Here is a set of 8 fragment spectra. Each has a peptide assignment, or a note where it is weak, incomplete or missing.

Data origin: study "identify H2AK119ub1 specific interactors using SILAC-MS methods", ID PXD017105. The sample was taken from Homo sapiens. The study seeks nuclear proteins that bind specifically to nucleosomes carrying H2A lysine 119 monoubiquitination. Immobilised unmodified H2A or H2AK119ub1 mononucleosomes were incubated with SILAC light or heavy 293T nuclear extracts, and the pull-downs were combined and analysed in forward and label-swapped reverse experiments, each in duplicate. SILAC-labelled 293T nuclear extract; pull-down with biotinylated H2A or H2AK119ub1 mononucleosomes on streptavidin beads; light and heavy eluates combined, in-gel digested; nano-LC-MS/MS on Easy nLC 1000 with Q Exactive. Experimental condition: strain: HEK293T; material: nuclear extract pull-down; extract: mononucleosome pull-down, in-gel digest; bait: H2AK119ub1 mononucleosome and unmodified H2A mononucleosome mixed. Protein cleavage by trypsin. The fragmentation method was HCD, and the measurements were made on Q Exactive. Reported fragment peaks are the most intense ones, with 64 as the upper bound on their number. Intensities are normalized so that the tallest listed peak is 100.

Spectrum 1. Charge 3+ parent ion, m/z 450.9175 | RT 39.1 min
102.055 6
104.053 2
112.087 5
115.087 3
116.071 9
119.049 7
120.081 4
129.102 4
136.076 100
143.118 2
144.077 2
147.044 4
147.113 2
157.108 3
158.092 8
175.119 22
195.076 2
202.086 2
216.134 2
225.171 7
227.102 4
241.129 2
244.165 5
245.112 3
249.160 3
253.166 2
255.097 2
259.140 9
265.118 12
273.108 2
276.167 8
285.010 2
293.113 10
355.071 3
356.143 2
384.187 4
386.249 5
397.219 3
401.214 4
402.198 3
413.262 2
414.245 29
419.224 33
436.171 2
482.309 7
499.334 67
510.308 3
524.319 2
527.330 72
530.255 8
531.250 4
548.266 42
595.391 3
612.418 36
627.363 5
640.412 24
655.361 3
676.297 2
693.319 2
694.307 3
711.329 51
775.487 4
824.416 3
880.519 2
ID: RISGLIYEE[+14.0157]TR
Probability: 90%
Theoretical neutral mass: 1349.7303 Da
Peak identities: 136.076 Y immonium, 527.330 b(5), 499.334 a(5), 711.329 y(5), 548.266 y(4), 612.418 a(6), 419.224 y(3), 414.245 b(4), 640.412 b(6), 175.119 y(1), 265.118 int. YE-CO, 293.113 int. YE, 259.140 y(2)-NH3, 158.092 y(1)-NH3, 530.255 y(4)-H2O, 276.167 y(2), 102.055 E immonium, 112.087 R-NH3 immonium, 386.249 a(4), 227.102 int. E[+14.0157]T-H2O, 401.214 y(3)-H2O, 824.416 y(6), 510.308 b(5)-NH3, 402.198 y(3)-NH3, 245.112 int. E[+14.0157]T, 694.307 y(5)-NH3, 157.108 y(1)-H2O, 397.219 b(4)-NH3, 693.319 y(5)-H2O, 255.097 int. EE[+14.0157]-H2O, 273.108 int. EE[+14.0157], 436.171 int. YEE[+14.0157], 253.166 b(2)-NH3

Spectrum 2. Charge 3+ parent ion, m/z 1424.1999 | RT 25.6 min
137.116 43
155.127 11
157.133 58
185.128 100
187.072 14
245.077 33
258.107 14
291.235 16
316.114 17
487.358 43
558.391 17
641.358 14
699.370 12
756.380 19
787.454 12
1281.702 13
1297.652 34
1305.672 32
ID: LAADEDDDDDDEEDDDEDDDDDDFDDEEAEEK[+8.0142]APVK[+8.0142]K[+8.0142]
Probability: 60%
Runners-up: other - 40%
Peak identities: 185.128 b(2), 157.133 a(2), 137.116 y(1)-H2O, 487.358 y(4), 245.077 int. DE, 756.380 y(13)(2+), 558.391 y(5), 316.114 int. ADE, 291.235 y(2), 187.072 int. AD, 258.107 int. AAD, 641.358 y(11)(2+), 1281.702 y(11), 155.127 y(1)

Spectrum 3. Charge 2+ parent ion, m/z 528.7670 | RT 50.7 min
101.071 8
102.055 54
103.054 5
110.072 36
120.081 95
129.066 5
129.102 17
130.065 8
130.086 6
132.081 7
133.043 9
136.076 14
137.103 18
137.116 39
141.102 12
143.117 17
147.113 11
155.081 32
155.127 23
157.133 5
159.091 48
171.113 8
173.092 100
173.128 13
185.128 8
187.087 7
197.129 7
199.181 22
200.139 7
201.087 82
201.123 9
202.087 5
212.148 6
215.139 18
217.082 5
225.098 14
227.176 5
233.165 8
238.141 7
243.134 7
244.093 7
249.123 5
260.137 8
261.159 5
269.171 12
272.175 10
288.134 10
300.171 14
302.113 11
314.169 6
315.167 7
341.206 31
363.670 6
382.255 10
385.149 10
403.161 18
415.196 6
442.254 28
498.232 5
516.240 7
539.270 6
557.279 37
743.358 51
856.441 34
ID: AELWDTWK[+8.0142]
Probability: 99%
Theoretical neutral mass: 1055.5167 Da
Peak identities: 173.092 a(2), 201.087 b(2), 102.055 E immonium, 743.358 y(5), 159.091 W immonium, 137.116 y(1)-H2O, 557.279 y(4), 856.441 y(6), 341.206 y(2), 442.254 y(3), 155.127 y(1), 403.161 int. WDT, 385.149 int. WDT-H2O, 516.240 int. LWDT, 415.196 int. LWD, 314.169 b(3), 363.670 y(5)-NH3(2+), 539.270 y(4)-H2O

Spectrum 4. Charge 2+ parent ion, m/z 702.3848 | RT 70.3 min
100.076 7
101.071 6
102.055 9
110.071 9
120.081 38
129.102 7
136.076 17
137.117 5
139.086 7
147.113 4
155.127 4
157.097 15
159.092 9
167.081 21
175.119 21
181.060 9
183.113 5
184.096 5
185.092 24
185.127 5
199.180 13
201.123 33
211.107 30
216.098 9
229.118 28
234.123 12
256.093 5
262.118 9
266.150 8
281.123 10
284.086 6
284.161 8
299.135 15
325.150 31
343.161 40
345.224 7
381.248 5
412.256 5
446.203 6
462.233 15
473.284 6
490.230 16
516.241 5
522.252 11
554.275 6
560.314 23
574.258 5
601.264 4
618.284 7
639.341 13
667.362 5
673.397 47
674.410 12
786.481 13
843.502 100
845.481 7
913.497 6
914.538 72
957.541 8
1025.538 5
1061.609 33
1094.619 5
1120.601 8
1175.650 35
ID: [+26.0157]-TTNFAGILSQGLR
Probability: 85%
Runners-up: other - 15%
Theoretical neutral mass: 1402.7569 Da
Peak identities: 843.502 y(8), 914.538 y(9), 673.397 y(6), 343.161 b(3), 120.081 F immonium, 1175.650 y(11), 201.123 a(2), 1061.609 y(10), 325.150 b(3)-H2O, 211.107 b(2)-H2O, 229.118 b(2), 560.314 y(5), 175.119 y(1), 490.230 b(4), 462.233 a(4), 786.481 y(7), 234.123 int. NF-CO, 262.118 int. NF, 216.098 int. TN, 100.076 a(1), 618.284 b(6), 345.224 y(3), 473.284 y(4), 101.071 Q immonium, 601.264 b(6)-NH3

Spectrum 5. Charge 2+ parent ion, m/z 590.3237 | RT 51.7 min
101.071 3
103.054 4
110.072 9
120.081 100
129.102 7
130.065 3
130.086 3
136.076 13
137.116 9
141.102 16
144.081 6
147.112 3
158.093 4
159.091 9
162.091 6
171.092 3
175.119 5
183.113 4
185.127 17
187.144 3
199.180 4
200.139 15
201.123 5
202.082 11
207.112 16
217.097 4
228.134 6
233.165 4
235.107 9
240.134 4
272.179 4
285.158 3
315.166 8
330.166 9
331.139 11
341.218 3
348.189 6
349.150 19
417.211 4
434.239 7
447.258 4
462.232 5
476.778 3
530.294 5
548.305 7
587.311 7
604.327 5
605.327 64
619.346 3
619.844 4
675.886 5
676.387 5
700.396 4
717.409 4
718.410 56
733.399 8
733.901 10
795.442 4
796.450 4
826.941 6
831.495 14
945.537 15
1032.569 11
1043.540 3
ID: FSNLLGTVYR[+10.0083]
Probability: 99%
Theoretical neutral mass: 1178.6323 Da
Peak identities: 120.081 F immonium, 605.327 y(5), 718.410 y(6), 349.150 b(3), 185.127 y(1), 207.112 a(2), 200.139 int. NL-CO, 945.537 y(8), 831.495 y(7), 136.076 Y immonium, 202.082 int. SN, 331.139 b(3)-H2O, 1032.569 y(9), 235.107 b(2), 315.166 int. SNL, 434.239 a(4), 587.311 y(5)-H2O, 548.305 y(4), 348.189 y(2), 228.134 int. NL, 530.294 y(4)-H2O, 462.232 b(4), 201.123 int. TV, 447.258 y(3), 217.097 b(2)-H2O, 700.396 y(6)-H2O, 183.113 int. TV-H2O, 341.218 int. NLL

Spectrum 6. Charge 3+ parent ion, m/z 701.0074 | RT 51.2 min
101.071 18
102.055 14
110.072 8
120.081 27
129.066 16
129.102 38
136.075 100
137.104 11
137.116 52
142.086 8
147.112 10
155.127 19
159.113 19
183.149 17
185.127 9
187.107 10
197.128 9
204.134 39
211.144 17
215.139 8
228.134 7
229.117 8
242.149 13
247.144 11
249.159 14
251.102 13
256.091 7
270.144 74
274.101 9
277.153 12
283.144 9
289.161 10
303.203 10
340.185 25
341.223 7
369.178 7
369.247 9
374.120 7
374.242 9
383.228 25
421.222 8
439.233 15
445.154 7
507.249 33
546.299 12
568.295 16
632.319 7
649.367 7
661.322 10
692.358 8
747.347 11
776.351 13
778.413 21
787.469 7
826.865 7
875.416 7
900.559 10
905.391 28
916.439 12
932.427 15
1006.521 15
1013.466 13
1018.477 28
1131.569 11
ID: KFYPLEIDYGQDEEAVK[+57.0215]
Probability: 75%
Runners-up: other - 25%
Peak identities: 136.075 Y immonium, 204.134 y(1), 120.081 F immonium, 340.185 int. PLE, 778.413 b(6), 101.071 Q immonium, 568.295 int. PLEID, 932.427 y(8), 1006.521 b(8), 439.233 b(3), 102.055 E immonium, 747.347 y(6), 303.203 y(2), 187.107 y(1)-NH3, 374.242 y(3), 421.222 b(3)-H2O, 445.154 int. DEEA, 374.120 int. DEE, 649.367 b(5), 875.416 y(7), 632.319 y(5)

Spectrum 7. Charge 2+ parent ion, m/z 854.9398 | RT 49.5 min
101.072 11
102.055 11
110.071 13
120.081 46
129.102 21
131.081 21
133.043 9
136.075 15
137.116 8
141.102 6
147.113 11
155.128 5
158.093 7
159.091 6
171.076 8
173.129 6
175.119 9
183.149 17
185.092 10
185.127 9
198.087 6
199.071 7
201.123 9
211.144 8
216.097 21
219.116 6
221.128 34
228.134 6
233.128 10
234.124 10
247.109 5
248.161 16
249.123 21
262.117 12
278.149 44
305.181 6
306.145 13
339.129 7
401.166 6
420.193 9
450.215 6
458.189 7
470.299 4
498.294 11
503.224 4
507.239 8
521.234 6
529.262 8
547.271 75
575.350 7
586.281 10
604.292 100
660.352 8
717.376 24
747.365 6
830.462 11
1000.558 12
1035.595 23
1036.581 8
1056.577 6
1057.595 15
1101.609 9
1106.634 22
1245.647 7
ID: TFNTSTGGLLLPSD[+57.0215]TK
Probability: 50%
Runners-up: [+57.0215]-TFNTSTGGLLLPSDTK - 20%; other - 30%
Too few site-determining ions to place the modification firmly.
Peak identities (top candidate): 604.292 y(5), 120.081 F immonium, 221.128 a(2), 717.376 y(6), 129.102 y(1)-H2O, 216.097 int. TGG, 249.123 b(2), 248.161 y(2), 1057.595 y(10), 1000.558 y(9), 830.462 y(7), 147.113 y(1), 586.281 y(5)-H2O, 507.239 y(4), 458.189 int. PSD[+57.0215]T, 1245.647 y(12), 228.134 int. GGL, 198.087 int. TGG-H2O

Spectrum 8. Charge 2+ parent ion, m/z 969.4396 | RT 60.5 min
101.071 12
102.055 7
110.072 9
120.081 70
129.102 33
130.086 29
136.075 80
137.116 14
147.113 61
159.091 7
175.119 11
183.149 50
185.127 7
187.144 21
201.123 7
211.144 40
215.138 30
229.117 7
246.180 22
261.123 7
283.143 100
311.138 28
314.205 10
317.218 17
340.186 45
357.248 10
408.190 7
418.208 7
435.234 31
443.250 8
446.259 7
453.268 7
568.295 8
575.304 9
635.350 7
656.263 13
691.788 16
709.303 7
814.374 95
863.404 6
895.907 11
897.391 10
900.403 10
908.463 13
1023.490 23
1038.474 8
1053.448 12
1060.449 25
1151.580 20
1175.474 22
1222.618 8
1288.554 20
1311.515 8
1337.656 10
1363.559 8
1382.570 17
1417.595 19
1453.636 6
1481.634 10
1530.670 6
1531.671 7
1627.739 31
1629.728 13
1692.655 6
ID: FYPLEIDYGQDEEAVK with a sodium ion in place of a proton (+21.982 Da); the site is not settled
Probability: 90%
Peak identities: 283.143 a(2), 814.374 y(14)(2+), 136.075 Y immonium, 120.081 F immonium, 147.113 y(1), 183.149 int. PL-CO, 340.186 int. PLE, 211.144 int. PL, 129.102 y(1)-H2O, 1627.739 y(14), 130.086 y(1)-NH3, 311.138 b(2), 246.180 y(2), 1175.474 y(10), 1288.554 y(11), 1417.595 y(12), 317.218 y(3), 101.071 Q immonium, 895.907 y(15)(2+), 900.403 b(7), 575.304 y(5), 1038.474 y(9), 1363.559 b(11), 453.268 int. PLEI, 446.259 y(4), 102.055 E immonium, 1531.671 y(13) 13C, 709.303 y(12)(2+), 408.190 b(3), 261.123 int. YP, 1530.670 y(13)